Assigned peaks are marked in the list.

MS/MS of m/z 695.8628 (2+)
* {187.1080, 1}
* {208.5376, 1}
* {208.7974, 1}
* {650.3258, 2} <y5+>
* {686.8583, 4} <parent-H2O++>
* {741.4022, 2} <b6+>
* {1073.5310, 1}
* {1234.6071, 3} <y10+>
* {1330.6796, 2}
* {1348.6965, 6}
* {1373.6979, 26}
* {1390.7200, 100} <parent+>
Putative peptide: RRLAEDEAFQR
Certainty: 0.60

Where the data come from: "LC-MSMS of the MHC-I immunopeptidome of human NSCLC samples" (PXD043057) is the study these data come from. This one is from Homo sapiens. Sample details: material: lung tumor tissue; clinical group: non-small cell lung carcinoma; extract: MHC class I immunoprecipitation (W6/32), eluted peptides. Protease digestion: not performed. The peptides were measured on orbitrap.